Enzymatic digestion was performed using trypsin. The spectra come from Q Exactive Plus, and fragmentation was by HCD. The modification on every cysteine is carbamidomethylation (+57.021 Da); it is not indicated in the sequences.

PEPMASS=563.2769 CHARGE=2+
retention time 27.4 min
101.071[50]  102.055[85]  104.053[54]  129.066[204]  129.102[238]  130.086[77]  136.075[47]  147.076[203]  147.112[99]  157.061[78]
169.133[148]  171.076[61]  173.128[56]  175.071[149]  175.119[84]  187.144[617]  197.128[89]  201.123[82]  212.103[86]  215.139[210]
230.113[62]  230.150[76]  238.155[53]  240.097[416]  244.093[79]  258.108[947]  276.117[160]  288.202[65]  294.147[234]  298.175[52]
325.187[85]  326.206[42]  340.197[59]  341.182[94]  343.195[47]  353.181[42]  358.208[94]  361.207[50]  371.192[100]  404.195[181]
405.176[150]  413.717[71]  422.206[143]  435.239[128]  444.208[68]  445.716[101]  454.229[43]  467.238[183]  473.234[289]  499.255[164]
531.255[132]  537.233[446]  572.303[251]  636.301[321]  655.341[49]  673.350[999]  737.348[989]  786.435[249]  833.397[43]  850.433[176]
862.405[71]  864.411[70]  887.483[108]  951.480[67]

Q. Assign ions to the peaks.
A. 147.112 is y(1) +K, 294.147 is y(2) +M[Oxidation], 422.206 is y(3) +Q, 537.233 is y(4) +D, 636.301 is y(5) +V, 737.348 is y(6) +T, 850.433 is y(7) +I, 951.480 is y(8) +T, 175.071 is b(2) +SS, 276.117 is b(3) +T, 129.102 is y(1)-H2O, 130.086 is y(1)-NH3, 230.150 is y(2)-CH4SO, 358.208 is y(3)-CH4SO, 404.195 is y(3)-H2O, 405.176 is y(3)-NH3, 473.234 is y(4)-CH4SO, 572.303 is y(5)-CH4SO, 673.350 is y(6)-CH4SO, 786.435 is y(7)-CH4SO, 887.483 is y(8)-CH4SO, 467.238 is y(8)-H2O++, 157.061 is b(2)-H2O, 258.108 is b(3)-H2O, 371.192 is b(4)-H2O, 147.076 is a(2), 173.128 is internal TV-CO, 187.144 is internal TI-CO, 197.128 is internal TI-H2O, 201.123 is internal TV, 215.139 is internal TI, 244.093 is internal DQ, 444.208 is internal TVDQ, 101.071 is imm Q, 104.053 is imm M

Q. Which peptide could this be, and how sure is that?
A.
1) SSTITVDQM[Oxidation]K, probability 0.99

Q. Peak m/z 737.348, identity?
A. m/z 737.348, ion y(6), the last 6 residues (TVDQMK), charge 1+.

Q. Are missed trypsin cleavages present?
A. No missed cleavages.